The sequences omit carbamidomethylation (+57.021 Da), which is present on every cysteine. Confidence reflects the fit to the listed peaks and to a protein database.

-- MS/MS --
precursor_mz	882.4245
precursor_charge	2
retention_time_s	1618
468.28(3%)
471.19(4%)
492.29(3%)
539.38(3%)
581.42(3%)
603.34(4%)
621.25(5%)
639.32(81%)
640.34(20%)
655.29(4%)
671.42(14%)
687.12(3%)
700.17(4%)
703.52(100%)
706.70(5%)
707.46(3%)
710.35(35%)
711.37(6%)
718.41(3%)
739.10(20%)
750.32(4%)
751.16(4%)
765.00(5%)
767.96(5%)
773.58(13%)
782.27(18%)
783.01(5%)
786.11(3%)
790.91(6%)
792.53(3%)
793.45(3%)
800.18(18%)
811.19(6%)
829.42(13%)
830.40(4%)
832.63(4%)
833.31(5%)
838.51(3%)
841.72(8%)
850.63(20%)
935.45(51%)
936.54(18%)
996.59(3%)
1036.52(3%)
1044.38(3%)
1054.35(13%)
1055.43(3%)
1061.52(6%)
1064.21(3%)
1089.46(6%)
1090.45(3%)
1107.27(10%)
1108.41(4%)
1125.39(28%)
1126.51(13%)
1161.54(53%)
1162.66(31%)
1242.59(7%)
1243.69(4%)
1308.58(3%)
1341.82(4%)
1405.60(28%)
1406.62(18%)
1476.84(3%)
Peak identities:
y5: 639.32
y6 +A: 710.35
y7 +Q: 838.51
y8 +P: 935.45
y10 +PE: 1161.54
y10^2+: 581.42
y11 +M[Oxidation]: 1308.58
y12 +P: 1405.60
y12^2+: 703.52
y13^2+ +A: 739.10
y14^2+ +S: 782.27
b6: 603.34
b7 +P: 700.17
b8 +E: 829.42
b10 +PQ: 1054.35
b11 +A: 1125.39
b15^2+: 800.18
y5-18: 621.25
y14-18^2+: 773.58
b10-18: 1036.52
y5 M+1: 640.34
y6 M+1: 711.37
b8 M+1: 830.40
y8 M+1: 936.54
b10 M+1: 1055.43
b11 M+1: 1126.51
y10 M+1: 1162.66
y12 M+1: 1406.62
Peptide matches:
  VTSAPM[Oxidation]PEPQAPGRYF	confident, 99%
Mods: oxidation on M6
Theoretical neutral mass: 1762.8349 Da
Share of listed intensity explained: 77%
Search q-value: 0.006
Residues whose order the peaks leave open: V1-T2, P12-Y15

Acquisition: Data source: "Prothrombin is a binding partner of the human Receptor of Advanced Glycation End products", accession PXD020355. Sample from Homo sapiens. The study searched for new binding partners of the receptor for advanced glycation end products (RAGE) in human plasma. It used pull-down assays with the RAGE ectodomain, separated the bound proteins by SDS-PAGE, and identified excised gel bands by LC-MS/MS. Each run is one gel spot or band from a pull-down experiment. Experimental condition: material: plasma; extract: pull-down eluate, SDS-PAGE gel band, trypsin and chymotrypsin in-gel digest; fraction: gel spot 38. Peptides were produced with chymotrypsin as the protease. MS2 spectra: CID, acquired on LTQ Orbitrap. Fragments were measured at unit resolution, so match them within 0.5 m/z.